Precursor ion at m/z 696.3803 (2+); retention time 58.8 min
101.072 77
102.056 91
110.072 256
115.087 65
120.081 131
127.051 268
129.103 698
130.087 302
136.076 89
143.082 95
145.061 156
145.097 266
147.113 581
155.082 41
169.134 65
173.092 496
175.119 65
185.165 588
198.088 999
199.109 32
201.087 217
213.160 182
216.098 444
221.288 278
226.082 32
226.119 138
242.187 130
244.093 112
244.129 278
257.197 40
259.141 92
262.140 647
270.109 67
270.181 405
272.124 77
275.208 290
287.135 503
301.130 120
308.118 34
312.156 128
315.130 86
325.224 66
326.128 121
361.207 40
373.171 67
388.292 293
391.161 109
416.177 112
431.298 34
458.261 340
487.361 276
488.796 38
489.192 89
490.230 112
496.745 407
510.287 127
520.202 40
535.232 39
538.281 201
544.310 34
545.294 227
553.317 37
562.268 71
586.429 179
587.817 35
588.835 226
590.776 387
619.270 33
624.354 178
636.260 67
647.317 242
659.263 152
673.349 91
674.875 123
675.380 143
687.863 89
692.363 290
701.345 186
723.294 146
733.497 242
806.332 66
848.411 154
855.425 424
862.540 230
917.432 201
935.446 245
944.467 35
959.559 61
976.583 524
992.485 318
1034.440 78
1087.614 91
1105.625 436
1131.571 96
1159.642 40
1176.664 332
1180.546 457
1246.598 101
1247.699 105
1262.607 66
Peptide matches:
  [+43.0058]-TAAENEFVVLKK | 99%
Modified residues: carbamylation on the N-terminus
Elemental formula: C62H102N16O20
Intensity explained: 44%
Backbone bonds with an ion: 11 of 11
Order not fixed by the main ion series: none
Fragment ions: y1 at 147.113; y2 at 275.208; y3 at 388.292; y4 at 487.361; y5 at 586.429; y6 at 733.497; y7 at 862.540; y8 at 976.583; y8^2+ at 488.796; y9 at 1105.625; y9^2+ at 553.317; y10 at 1176.664; y10^2+ at 588.835; y11 at 1247.699; y11^2+ at 624.354; b1 at 145.061; b2 at 216.098; b3 at 287.135; b4 at 416.177; b6 at 659.263; b7 at 806.332; y1-H2O at 129.103; y1-NH3 at 130.087; y2-H2O at 257.197; y8-NH3 at 959.559; y9-H2O at 1087.614; y9-H2O^2+ at 544.310; y10-NH3 at 1159.642; b2-H2O at 198.088; a3 at 259.141; parent-NH3^2+ at 687.863; AAE internal at 272.124; AEN internal at 315.130; NEF internal at 391.161; NEFV internal at 490.230; ENEF internal at 520.202; immonium E at 102.056; immonium F at 120.081

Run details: The sample comes from Homo sapiens. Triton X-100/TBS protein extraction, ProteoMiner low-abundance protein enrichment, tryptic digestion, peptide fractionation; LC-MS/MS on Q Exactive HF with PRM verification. Sample conditions: material: bladder tissue; method: LC-MS/MS, Q Exactive HF. Fragmentation was done with HCD.